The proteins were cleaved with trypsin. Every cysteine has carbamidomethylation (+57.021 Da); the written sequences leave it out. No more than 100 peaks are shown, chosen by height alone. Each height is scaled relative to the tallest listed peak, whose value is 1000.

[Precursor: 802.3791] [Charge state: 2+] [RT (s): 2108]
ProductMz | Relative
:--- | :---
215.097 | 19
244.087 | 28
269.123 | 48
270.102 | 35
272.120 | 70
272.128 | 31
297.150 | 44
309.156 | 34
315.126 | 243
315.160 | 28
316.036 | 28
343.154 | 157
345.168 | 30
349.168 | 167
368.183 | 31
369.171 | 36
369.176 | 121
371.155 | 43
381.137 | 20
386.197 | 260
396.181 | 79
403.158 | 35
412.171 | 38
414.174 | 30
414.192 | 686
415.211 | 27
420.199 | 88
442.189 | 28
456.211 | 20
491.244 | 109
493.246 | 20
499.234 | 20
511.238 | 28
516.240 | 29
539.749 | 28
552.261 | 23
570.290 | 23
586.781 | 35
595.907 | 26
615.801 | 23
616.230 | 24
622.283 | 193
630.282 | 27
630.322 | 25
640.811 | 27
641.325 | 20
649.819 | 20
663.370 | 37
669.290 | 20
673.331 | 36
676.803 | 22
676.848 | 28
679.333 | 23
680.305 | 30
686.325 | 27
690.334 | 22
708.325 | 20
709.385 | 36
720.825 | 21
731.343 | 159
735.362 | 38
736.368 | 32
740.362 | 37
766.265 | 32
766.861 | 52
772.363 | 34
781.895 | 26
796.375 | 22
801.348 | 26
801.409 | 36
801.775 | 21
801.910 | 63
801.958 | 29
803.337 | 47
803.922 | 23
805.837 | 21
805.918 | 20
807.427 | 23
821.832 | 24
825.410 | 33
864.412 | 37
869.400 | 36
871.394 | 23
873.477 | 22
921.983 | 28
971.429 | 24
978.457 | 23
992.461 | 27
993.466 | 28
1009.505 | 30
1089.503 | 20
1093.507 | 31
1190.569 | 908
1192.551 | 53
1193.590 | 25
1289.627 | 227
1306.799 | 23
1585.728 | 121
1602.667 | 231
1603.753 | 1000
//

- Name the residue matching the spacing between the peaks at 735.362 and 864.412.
  Gap 129.050: glutamate (E), residue mass 129.043.

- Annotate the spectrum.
  349.168 [y3], 420.199 [y4], 491.244 [y5], 622.283 [y6], 735.362 [y7], 864.412 [y8], 992.461 [y9], 1093.507 [y10], 1190.569 [y11], 1289.627 [y12], 731.343 [y14(2+)], 766.861 [y15(2+)], 315.126 [b4], 414.192 [b5], 511.238 [b6], 740.362 [b8], 869.400 [b9], 586.781 [y11-H2O(2+)], 396.181 [b5-H2O], 493.246 [b6-H2O], 386.197 [a5], 1603.753 [prec], 272.120 [internal-GDV], 369.176 [internal-GDVP], 736.368 [y7 13C], 993.466 [y9 13C]

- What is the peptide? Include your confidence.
  AAGDVPTQEIMAASDK [confident, 99%]